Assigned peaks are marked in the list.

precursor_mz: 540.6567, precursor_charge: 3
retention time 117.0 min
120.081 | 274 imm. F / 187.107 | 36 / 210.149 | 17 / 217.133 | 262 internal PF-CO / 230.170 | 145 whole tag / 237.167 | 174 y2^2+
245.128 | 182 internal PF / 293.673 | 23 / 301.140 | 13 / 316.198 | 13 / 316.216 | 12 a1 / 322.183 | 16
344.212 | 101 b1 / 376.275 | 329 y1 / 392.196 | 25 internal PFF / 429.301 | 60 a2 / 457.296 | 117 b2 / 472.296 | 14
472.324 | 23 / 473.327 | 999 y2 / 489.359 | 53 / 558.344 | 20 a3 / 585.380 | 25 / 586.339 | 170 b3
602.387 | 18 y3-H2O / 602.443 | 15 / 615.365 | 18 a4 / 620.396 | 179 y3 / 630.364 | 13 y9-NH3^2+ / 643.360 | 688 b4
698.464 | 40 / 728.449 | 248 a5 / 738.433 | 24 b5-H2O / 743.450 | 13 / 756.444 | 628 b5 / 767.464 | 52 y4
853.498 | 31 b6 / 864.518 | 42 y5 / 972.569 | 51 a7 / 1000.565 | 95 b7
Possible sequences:
1. (+229.16)-NIEGLPFFPK(+229.16) (very strong)
PTMs: a TMT 6/10/11-plex tag on the N-terminus and a TMT 6/10/11-plex tag on K10
Calculated monoisotopic mass: 1618.9489 Da
Precursor mass error: -0.4 ppm
Matched intensity: 94%
Backbone bonds with an ion: 9 of 9
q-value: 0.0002
Measured neutral mass: 1618.948 Da

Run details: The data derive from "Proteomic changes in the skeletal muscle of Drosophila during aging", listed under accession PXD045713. Sample organism: Drosophila melanogaster. Recorded for this sample: run type: fraction series; strain: w1118; material: thorax (skeletal muscle), male; mixed conditions: age 1 week and 8 weeks; fraction: 8. The digest was prepared with trypsin. The peptide ions were fragmented by HCD; the mass spectrometer was Orbitrap Fusion.